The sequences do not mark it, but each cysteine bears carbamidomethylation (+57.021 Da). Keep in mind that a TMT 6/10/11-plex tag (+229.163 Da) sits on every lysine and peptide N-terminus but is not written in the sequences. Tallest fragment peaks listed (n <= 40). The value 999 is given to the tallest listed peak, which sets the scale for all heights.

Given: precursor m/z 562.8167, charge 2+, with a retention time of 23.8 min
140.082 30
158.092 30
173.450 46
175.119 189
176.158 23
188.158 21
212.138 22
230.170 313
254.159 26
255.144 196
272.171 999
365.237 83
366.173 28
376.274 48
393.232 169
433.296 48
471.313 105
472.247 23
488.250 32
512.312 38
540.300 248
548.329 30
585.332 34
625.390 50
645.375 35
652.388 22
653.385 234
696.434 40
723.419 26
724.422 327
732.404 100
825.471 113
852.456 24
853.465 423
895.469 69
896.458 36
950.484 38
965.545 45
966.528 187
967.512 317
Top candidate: YFIAEPR
Match confidence: 99%
Formula: C51[13C]4H82N11[15N]O13 | Precursor error: -3.6 ppm | Bond coverage: 6 of 6 | Precursor neutral mass: 1123.619 Da
Explained peaks:
140.082 30 unknown
158.092 30 y1-NH3
173.450 46 unknown
175.119 189 y1
176.158 23 unknown
188.158 21 unknown
212.138 22 unknown
230.170 313 intact tag
254.159 26 y2-H2O
255.144 196 y2-NH3
272.171 999 y2
365.237 83 a1
366.173 28 unknown
376.274 48 unknown
393.232 169 b1
433.296 48 unknown
471.313 105 unknown
472.247 23 y4
488.250 32 unknown
512.312 38 unknown
540.300 248 b2
548.329 30 unknown
585.332 34 y5
625.390 50 a3
645.375 35 unknown
652.388 22 unknown
653.385 234 b3
696.434 40 unknown
723.419 26 unknown
724.422 327 b4
732.404 100 y6
825.471 113 a5
852.456 24 unknown
853.465 423 b5
895.469 69 unknown
896.458 36 unknown
950.484 38 unknown
965.545 45 unknown
966.528 187 unknown
967.512 317 unknown

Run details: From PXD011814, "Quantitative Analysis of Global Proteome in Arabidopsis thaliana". The sample was taken from Arabidopsis thaliana. For digestion, trypsin was used. Which instrument and fragmentation? Q Exactive and HCD.